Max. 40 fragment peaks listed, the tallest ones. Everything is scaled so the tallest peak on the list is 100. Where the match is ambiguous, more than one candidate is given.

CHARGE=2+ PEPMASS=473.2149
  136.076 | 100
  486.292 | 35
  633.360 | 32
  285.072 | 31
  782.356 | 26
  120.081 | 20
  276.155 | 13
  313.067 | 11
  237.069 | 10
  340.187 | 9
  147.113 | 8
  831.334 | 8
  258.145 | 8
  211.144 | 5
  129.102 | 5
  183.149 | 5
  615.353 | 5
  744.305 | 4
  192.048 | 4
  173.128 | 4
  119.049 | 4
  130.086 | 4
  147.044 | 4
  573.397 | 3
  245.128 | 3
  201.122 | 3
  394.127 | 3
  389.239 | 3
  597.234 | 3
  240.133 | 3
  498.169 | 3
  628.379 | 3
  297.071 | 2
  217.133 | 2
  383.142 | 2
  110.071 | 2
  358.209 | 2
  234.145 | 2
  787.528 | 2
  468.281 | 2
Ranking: {"YC[Methylthio]FPIEK": "confident, 99%"}
Mods: methylthio (MMTS) blocking on C2
Formula: C44H64N8O11S2
Precursor mass error: +1.7 ppm
Cleavages seen: 6 of 6
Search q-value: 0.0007
From protein: Bile acid-CoA:amino acid N-acyltransferase (Baat, Q63276)
Order not shown by the fragments: none
Assigned peaks:
147.113	y1
276.155	y2
389.239	y3
486.292	y4
633.360	y5
782.356	y6
313.067	b2
129.102	y1-H2O
130.086	y1-NH3
258.145	y2-H2O
468.281	y4-H2O
615.353	y5-H2O
285.072	a2
183.149	int(PI-CO)
211.144	int(PI)
217.133	int(FP-CO)
245.128	int(FP)
297.071	int(C[Methylthio]F)
340.187	int(PIE)
394.127	int(C[Methylthio]FP)
120.081	Imm-F
136.076	Imm-Y

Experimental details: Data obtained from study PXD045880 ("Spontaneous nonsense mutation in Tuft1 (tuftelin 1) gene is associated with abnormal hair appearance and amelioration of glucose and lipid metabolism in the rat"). Sample from Rattus norvegicus. The protease here was trypsin. Note that the data were acquired on Orbitrap Exploris 480 with HCD fragmentation.